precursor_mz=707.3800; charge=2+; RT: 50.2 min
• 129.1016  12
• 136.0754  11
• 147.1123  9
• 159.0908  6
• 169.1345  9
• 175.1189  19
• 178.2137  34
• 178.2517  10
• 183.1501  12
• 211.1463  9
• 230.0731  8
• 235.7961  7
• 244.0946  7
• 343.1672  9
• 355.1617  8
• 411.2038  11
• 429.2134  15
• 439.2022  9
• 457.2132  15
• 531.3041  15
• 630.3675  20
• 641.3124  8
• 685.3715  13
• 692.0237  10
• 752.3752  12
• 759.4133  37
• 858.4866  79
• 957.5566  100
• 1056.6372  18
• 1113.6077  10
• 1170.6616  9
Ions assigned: y1+ at 175.1189 | y4+ at 531.3041 | y5+ at 630.3675 | y6+ at 759.4133 | y7+ at 858.4866 | y8+ at 957.5566 | y9+ at 1056.6372 | y11+ at 1170.6616 | b3+ at 244.0946 | b6+ at 457.2132 | b6-H2O+ at 439.2022 | a6+ at 429.2134 | immonium W at 159.0908
Leading candidate: GADGGVVVEVGWLR, secure, 99%
Mods: none | Calculated monoisotopic mass: 1412.7412 Da | Error: +3.0 ppm | Explained intensity: 63% | Protein: Uncharacterized protein (I4F81_001071, A0ACC3BKH0) | Observed mass: 1412.745 Da

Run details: Source organism: Pyropia haitanensis. Experimental condition: material: thalli; treatment: hydrated (control). The digesting enzyme was trypsin. MS/MS on Orbitrap Fusion Lumos, fragmentation by HCD.